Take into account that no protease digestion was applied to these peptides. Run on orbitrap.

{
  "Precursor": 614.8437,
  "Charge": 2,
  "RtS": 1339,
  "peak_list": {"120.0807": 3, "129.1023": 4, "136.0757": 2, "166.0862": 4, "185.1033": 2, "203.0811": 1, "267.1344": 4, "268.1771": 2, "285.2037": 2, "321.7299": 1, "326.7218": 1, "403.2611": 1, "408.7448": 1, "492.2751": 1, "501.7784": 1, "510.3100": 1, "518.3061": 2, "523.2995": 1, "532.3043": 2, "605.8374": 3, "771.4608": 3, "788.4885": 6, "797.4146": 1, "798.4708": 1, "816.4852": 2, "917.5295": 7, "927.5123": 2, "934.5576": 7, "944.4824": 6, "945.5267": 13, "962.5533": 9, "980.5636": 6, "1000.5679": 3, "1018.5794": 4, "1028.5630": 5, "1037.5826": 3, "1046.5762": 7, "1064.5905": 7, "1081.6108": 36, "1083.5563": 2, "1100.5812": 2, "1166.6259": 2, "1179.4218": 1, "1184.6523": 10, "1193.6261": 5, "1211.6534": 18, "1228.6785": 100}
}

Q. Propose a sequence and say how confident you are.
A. KRKRTYETF [99%]

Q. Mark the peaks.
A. 166.0862 y1+ | 267.1344 y2+ | 944.4824 y7+ | 1100.5812 y8+ | 285.2037 b2+ | 962.5533 b7+ | 532.3043 b8++ | 1083.5563 y8-NH3+ | 268.1771 b2-NH3+ | 326.7218 b5-H2O++ | 816.4852 b6-NH3+ | 408.7448 b6-NH3++ | 945.5267 b7-NH3+ | 1046.5762 b8-NH3+ | 523.2995 b8-H2O++ | 934.5576 a7+ | 605.8374 precursor-H2O++ | 1228.6785 precursor+ | 120.0807 immonium F | 136.0757 immonium Y

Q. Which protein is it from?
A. Transcription factor p65 (RELA, Q04206), residues 301 to 309.

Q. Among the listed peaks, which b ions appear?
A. b2, b7 and b8.